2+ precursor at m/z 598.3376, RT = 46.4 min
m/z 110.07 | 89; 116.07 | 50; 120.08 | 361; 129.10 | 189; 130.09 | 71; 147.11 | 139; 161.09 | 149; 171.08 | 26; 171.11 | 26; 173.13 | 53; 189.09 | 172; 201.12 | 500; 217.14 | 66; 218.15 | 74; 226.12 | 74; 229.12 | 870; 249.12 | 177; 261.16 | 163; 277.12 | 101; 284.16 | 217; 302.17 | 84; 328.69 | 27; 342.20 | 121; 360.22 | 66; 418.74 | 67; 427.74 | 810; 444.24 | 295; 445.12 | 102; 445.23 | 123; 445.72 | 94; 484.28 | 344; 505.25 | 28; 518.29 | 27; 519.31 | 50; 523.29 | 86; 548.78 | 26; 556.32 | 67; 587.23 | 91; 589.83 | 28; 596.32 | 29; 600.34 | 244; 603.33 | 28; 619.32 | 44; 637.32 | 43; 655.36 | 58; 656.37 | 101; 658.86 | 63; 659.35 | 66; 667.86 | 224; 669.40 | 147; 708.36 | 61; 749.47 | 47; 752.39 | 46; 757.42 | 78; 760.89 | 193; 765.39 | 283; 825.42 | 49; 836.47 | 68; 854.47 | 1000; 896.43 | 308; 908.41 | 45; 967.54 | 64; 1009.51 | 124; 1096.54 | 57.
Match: DLLPTHSTIAK
Confidence: 0.99
Runners-up: n/a
Molecular formula: C53H90N14O17; Monoisotopic mass: 1194.6608 Da; Share of listed intensity explained: 55%; Backbone bonds with an ion: 7 of 10; Protein: Methylcrotonoyl-CoA carboxylase subunit alpha, mitochondrial (Mccc1, Q5I0C3); Position in protein: 491-501; Precursor neutral mass: 1194.661 Da
Matched peaks:
854.47,y8
229.12,b2
427.74,y8^2+
201.12,a2
484.28,y9^2+
284.16,int(STI-H2O)
129.10,y1-H2O
189.09,int(ST)
161.09,int(ST-CO)
147.11,y1
342.20,b3
656.37,y6
110.07,imm H
302.17,int(STI)
757.42,y7
218.15,y2
130.09,y1-NH3
836.47,y8-H2O
418.74,y8-H2O^2+
659.35,b6-H2O
519.31,y5
328.69,y6^2+
171.08,int(ST-H2O)

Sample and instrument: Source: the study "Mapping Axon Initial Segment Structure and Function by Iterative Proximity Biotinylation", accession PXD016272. Sample source (organism): Rattus norvegicus. The study maps the proteome of the neuronal axon initial segment by proximity biotinylation in cultured rat hippocampal neurons. BirA* was fused to NF186, Ndel1 or Trim46 to target membrane, cytosolic and microtubule compartments, with a non-targeted mutant (NF186 lacking FIGQY) or a reversed fusion orientation as comparison. Biotinylated proteins were captured on streptavidin and quantified by spectral counts. Sample conditions: strain: Sprague-Dawley; material: primary hippocampal neurons; extract: streptavidin pull-down of biotinylated proteins. Digestion: trypsin. Fragmentation type: HCD.